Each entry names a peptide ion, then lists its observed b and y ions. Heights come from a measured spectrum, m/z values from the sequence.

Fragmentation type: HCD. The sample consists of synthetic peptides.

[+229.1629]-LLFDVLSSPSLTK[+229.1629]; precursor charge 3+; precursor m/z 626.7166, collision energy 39
(343.254 12%) b(1)
(376.276 37%) y(1)
(387.750 28%) y(5)²⁺
(431.266 1%) y(6)²⁺
(456.338 17%) b(2)
(477.323 63%) y(2)
(590.407 28%) y(3)
(603.407 8%) b(3)
(677.440 36%) y(4)
(718.434 100%) b(4)
(774.492 55%) y(5)
(817.502 75%) b(5)
(861.524 7%) y(6)
(930.586 17%) b(6)
(948.556 9%) y(7)
(1017.618 7%) b(7)
(1104.650 2%) b(8)

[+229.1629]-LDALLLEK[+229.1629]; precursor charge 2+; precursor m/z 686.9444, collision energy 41
(343.254 31%) b(1)
(376.276 61%) y(1)
(458.281 100%) b(2)
(505.318 36%) y(2)
(529.318 62%) b(3)
(618.402 45%) y(3)
(642.402 69%) b(4)
(731.486 33%) y(4)
(755.486 56%) b(5)
(844.570 10%) y(5)
(868.570 22%) b(6)
(915.608 26%) y(6)
(997.613 16%) b(7)
(1030.635 16%) y(7)

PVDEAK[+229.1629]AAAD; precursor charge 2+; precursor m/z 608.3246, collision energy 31
(197.128 52%) b(2)
(205.082 11%) y(2)
(276.119 4%) y(3)
(312.155 55%) b(3)
(435.250 86%) b(6)²⁺
(441.198 24%) b(4)
(470.769 84%) b(7)²⁺
(506.287 61%) b(8)²⁺
(512.235 11%) b(5)
(541.806 39%) b(9)²⁺
(704.414 27%) y(5)
(775.451 28%) y(6)
(869.493 11%) b(6)
(904.494 25%) y(7)
(940.530 5%) b(7)
(1019.521 100%) y(8)
(1118.589 19%) y(9)

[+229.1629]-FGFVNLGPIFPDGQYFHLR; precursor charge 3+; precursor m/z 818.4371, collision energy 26
(175.119 4%) y(1)
(288.203 3%) y(2)
(425.262 6%) y(3)
(460.741 6%) y(7)²⁺
(566.780 49%) y(9)²⁺
(572.330 5%) y(4)
(581.328 6%) b(3)
(640.315 41%) y(10)²⁺
(680.397 11%) b(4)
(696.857 2%) y(11)²⁺
(735.394 6%) y(5)
(745.383 27%) y(12)²⁺
(773.894 11%) y(13)²⁺
(794.440 39%) b(5)
(830.436 3%) y(14)²⁺
(907.524 31%) b(6)
(920.474 10%) y(7)
(964.545 94%) b(7)
(1035.501 7%) y(8)
(1132.553 100%) y(9)
(1174.682 20%) b(9)
(1279.622 20%) y(10)
(1321.751 10%) b(10)
(1392.706 3%) y(11)
(1489.759 3%) y(12)

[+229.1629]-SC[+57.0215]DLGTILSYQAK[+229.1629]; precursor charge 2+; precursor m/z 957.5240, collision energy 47
(317.202 22%) b(1)
(376.276 30%) y(1)
(447.313 21%) y(2)
(477.233 13%) b(2)
(575.371 7%) y(3)
(592.260 100%) b(3)
(705.344 14%) b(4)
(738.435 4%) y(4)
(762.365 26%) b(5)
(825.467 3%) y(5)
(863.413 23%) b(6)
(976.497 6%) b(7)
(1089.581 2%) b(8)

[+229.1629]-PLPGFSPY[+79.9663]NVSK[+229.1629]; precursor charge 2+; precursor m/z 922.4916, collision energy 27
(376.276 16%) y(1)
(440.307 100%) b(2)
(463.308 14%) y(2)
(562.376 3%) y(3)
(594.381 8%) b(4)
(702.842 5%) y(10)²⁺
(741.450 20%) b(5)
(828.482 32%) b(6)
(1016.502 32%) y(6)
(1103.534 15%) y(7)
(1250.602 5%) y(8)
(1307.623 5%) y(9)
(1381.675 5%) b(10)
(1404.676 57%) y(10)

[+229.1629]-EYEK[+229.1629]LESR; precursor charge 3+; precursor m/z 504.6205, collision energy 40
(175.119 50%) y(1)
(262.151 100%) y(2)
(359.213 24%) b(1)
(391.194 5%) y(3)
(431.271 11%) y(5)²⁺
(495.793 9%) y(6)²⁺
(504.278 28%) y(4)
(504.792 68%) b(4)²⁺
(522.276 19%) b(2)
(561.334 29%) b(5)²⁺
(577.324 24%) y(7)²⁺
(625.855 53%) b(6)²⁺
(651.319 21%) b(3)
(990.578 1%) y(6)
(1153.641 4%) y(7)

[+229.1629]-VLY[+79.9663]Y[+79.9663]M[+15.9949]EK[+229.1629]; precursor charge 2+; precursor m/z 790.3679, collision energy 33
(329.239 100%) b(1)
(376.276 49%) y(1)
(442.323 45%) b(2)
(505.318 15%) y(2)
(652.354 3%) y(3)
(685.352 16%) b(3)
(895.383 3%) y(4)
(928.382 6%) b(4)
(1075.417 8%) b(5)
(1138.413 5%) y(5)
(1204.460 5%) b(6)
(1251.497 10%) y(6)

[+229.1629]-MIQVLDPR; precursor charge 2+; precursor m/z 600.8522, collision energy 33
(175.119 7%) y(1)
(272.172 100%) y(2)
(361.211 5%) b(1)
(474.295 5%) b(2)
(602.353 6%) b(3)
(701.422 5%) b(4)
(814.506 3%) b(5)
(929.533 46%) b(6)

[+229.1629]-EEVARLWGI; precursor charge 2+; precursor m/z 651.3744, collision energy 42
(132.102 9%) y(1)
(189.123 12%) y(2)
(359.213 44%) b(1)
(375.203 12%) y(3)
(407.735 73%) b(5)²⁺
(464.277 8%) b(6)²⁺
(488.255 77%) b(2)
(557.316 9%) b(7)²⁺
(585.827 12%) b(8)²⁺
(587.324 100%) b(3)
(644.388 9%) y(5)
(658.361 58%) b(4)
(715.425 14%) y(6)
(814.493 29%) y(7)
(943.536 32%) y(8)

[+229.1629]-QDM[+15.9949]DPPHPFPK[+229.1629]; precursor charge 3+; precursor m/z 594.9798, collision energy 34
(237.168 3%) y(2)²⁺
(310.702 1%) y(3)²⁺
(358.229 3%) b(1)
(359.228 6%) y(4)²⁺
(376.276 6%) y(1)
(427.758 17%) y(5)²⁺
(473.256 6%) b(2)
(473.328 64%) y(2)
(476.284 4%) y(6)²⁺
(524.811 100%) y(7)²⁺
(533.745 10%) b(7)²⁺
(620.291 1%) b(3)
(620.397 9%) y(3)
(655.805 2%) b(9)²⁺
(713.355 1%) y(10)²⁺
(717.450 49%) y(4)
(735.318 59%) b(4)
(832.371 5%) b(5)
(854.509 3%) y(5)
(1066.483 2%) b(7)

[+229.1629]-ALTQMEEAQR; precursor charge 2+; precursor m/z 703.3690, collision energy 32
(175.119 100%) y(1)
(301.207 94%) b(1)
(303.178 10%) y(2)
(374.215 81%) y(3)
(414.291 65%) b(2)
(503.257 57%) y(4)
(515.339 40%) b(3)
(632.300 14%) y(5)
(643.398 82%) b(4)
(763.340 23%) y(6)
(774.438 55%) b(5)
(891.399 26%) y(7)
(903.481 74%) b(6)
(992.447 72%) y(8)
(1032.523 82%) b(7)
(1103.560 42%) b(8)
(1105.531 69%) y(9)
(1231.619 34%) b(9)

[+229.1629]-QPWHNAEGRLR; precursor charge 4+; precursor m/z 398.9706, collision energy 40
(175.119 20%) y(1)
(251.166 17%) y(4)²⁺
(288.203 9%) y(2)
(315.688 1%) y(5)²⁺
(318.174 2%) y(8)³⁺
(351.206 7%) y(6)²⁺
(358.229 100%) b(1)
(389.714 2%) b(4)²⁺
(408.228 14%) y(7)²⁺
(446.735 3%) b(5)²⁺
(455.282 10%) b(2)
(476.757 9%) y(8)²⁺
(501.326 3%) y(4)
(569.797 1%) y(9)²⁺
(630.368 2%) y(5)
(641.361 10%) b(3)
(701.405 3%) y(6)
(815.448 4%) y(7)

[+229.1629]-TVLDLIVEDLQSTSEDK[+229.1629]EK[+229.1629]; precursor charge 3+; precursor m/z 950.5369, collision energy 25
(331.218 12%) b(1)
(376.276 20%) y(1)
(430.286 15%) b(2)
(431.792 100%) y(3)²⁺
(489.305 16%) y(4)²⁺
(505.318 7%) y(2)
(543.370 13%) b(3)
(553.827 4%) y(5)²⁺
(597.343 4%) y(6)²⁺
(647.866 8%) y(7)²⁺
(658.397 45%) b(4)
(691.382 17%) y(8)²⁺
(755.412 12%) y(9)²⁺
(771.481 17%) b(5)
(811.954 55%) y(10)²⁺
(869.467 14%) y(11)²⁺
(884.565 24%) b(6)
(933.988 10%) y(12)²⁺
(977.603 6%) y(4)
(983.523 10%) y(13)²⁺
(983.634 7%) b(7)
(1040.065 10%) y(14)²⁺
(1096.607 41%) y(15)²⁺
(1106.646 5%) y(5)
(1112.676 9%) b(8)
(1154.120 12%) y(16)²⁺
(1173.146 5%) b(17)²⁺
(1193.678 10%) y(6)
(1210.662 11%) y(17)²⁺
(1227.703 25%) b(9)
(1237.667 7%) b(18)²⁺
(1260.196 7%) y(18)²⁺
(1294.725 5%) y(7)
(1340.787 9%) b(10)
(1381.757 10%) y(8)
(1468.846 4%) b(11)
(1988.027 5%) b(16)